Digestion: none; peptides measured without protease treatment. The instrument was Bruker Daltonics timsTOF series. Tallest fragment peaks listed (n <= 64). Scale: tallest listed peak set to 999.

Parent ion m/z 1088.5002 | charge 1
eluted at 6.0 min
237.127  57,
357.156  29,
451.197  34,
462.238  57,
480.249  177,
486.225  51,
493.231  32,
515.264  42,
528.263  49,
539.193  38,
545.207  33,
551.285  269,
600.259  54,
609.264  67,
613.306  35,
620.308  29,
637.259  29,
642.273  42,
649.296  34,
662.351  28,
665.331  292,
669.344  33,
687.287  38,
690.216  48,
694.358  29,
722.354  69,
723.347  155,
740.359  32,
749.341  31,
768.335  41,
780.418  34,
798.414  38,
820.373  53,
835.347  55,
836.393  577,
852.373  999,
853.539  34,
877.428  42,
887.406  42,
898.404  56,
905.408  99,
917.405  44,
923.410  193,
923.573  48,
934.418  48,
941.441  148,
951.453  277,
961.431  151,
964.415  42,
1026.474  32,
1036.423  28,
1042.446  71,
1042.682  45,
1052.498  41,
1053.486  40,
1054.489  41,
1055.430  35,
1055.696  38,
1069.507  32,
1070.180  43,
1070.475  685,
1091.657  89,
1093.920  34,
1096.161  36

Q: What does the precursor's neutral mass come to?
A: Using (m/z − 1.00728) × 1, the mass is 1087.493 Da.

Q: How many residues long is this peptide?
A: 10 residues in total.

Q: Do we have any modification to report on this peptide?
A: Nope.

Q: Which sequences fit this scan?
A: HVKDANGNSF (near certain, 99%)

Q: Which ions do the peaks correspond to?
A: [(609.264, "y6"), (852.373, "y8"), (951.453, "y9"), (237.127, "b2"), (480.249, "b4"), (551.285, "b5"), (665.331, "b6"), (722.354, "b7"), (836.393, "b8"), (923.410, "b9"), (835.347, "y8-NH3"), (934.418, "y9-NH3"), (905.408, "b9-H2O"), (694.358, "a7"), (1070.475, "precursor-H2O")]